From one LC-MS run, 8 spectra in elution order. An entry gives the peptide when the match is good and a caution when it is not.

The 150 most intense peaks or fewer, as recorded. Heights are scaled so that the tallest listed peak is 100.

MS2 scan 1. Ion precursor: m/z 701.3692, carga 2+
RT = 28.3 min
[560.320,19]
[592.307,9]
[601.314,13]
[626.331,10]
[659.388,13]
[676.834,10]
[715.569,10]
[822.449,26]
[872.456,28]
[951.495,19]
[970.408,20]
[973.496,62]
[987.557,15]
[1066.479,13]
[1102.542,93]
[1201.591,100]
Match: SLVETYFESAKK
Probability correct: 90%
Peak identities:
m/z 872.456: y7
m/z 973.496: y8
m/z 1102.542: y9
m/z 1201.591: y10
m/z 601.314: y10 2+
m/z 592.307: y10-H2O 2+

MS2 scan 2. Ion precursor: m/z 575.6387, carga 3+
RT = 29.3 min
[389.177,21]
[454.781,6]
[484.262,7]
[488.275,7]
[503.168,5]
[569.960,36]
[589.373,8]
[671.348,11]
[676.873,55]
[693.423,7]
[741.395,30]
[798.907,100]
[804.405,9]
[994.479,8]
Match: KDEPFRFTDTSLIR
Probability correct: 90%
Peak identities:
m/z 589.373: y5
m/z 676.873: y11 2+
m/z 741.395: y12 2+
m/z 798.907: y13 2+
m/z 569.960: precursor-NH3 3+

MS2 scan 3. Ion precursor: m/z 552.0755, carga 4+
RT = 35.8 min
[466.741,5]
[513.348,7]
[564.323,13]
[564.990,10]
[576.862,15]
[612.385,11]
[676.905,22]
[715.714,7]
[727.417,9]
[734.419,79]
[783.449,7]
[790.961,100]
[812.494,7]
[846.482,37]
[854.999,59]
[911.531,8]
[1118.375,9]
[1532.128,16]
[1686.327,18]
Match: GGIGVIQIDEAALREGLPLRK
Probability correct: 90%
Peak identities:
m/z 513.348: y4
m/z 812.494: y7
m/z 576.862: y10 2+
m/z 612.385: y11 2+
m/z 676.905: y12 2+
m/z 734.419: y13 2+
m/z 790.961: y14 2+
m/z 854.999: y15 2+
m/z 911.531: y16 2+
m/z 846.482: y15-NH3 2+

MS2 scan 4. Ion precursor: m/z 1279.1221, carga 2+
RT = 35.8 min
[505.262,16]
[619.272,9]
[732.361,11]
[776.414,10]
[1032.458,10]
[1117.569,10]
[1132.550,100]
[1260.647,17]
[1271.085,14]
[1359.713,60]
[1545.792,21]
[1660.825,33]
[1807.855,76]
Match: YDSTLGIFDADVKPSGDSALSVDGK
Probability correct: 90%
Peak identities:
m/z 505.262: y5
m/z 776.414: y8
m/z 1132.550: y12
m/z 1260.647: y13
m/z 1359.713: y14
m/z 1545.792: y16
m/z 1660.825: y17
m/z 1807.855: y18
m/z 619.272: b6-H2O
m/z 732.361: b7-H2O

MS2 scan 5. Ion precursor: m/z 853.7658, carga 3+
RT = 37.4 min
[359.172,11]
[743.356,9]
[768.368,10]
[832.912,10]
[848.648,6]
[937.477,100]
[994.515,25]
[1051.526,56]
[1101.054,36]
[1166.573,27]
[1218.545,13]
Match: INMVDLPLGATEDRVC(+57.02)GTIDIEK
Probability correct: 60%
Peak identities:
m/z 768.368: y13 2+
m/z 1051.526: y19 2+
m/z 1101.054: y20 2+
m/z 1166.573: y21 2+
m/z 359.172: b3

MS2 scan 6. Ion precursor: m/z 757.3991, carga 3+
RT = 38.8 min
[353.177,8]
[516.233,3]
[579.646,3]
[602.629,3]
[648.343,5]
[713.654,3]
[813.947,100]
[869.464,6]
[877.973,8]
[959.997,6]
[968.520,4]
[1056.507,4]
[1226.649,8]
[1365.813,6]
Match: (-17.03)-QQLYQPFRPPSSPIPTQFR
Probability correct: 90%
Peak identities:
m/z 648.343: y5
m/z 1226.649: y11
m/z 813.947: y14 2+
m/z 877.973: y15 2+
m/z 353.177: b3
m/z 516.233: b4
m/z 869.464: y15-NH3 2+

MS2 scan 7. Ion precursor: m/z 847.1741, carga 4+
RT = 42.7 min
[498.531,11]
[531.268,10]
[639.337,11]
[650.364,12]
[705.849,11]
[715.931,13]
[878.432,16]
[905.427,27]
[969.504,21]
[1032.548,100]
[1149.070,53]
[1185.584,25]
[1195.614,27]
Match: SIVYGGGAAEIAC(+57.02)SLAVDAAADKYPGVEQYAIR
Probability correct: 60%
Peak identities:
m/z 650.364: y5
m/z 1032.548: y9
m/z 1195.614: y10
m/z 1149.070: y21 2+

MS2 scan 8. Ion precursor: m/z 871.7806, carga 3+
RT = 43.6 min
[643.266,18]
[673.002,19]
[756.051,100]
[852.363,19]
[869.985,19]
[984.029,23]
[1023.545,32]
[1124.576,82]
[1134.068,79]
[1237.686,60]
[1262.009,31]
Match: FSLPSDNTQSWLLTTYLDKDLR
Probability correct: 60%
Peak identities:
m/z 1023.545: y8
m/z 1124.576: y9
m/z 1237.686: y10
m/z 984.029: y16 2+
m/z 756.051: y19 3+
m/z 643.266: internal PSDNTQ

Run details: The sample was obtained from Arabidopsis thaliana. Recorded for this sample: material: rosette leaf, StrepTactin affinity eluate. Digested with trypsin. Instrument = Q Exactive.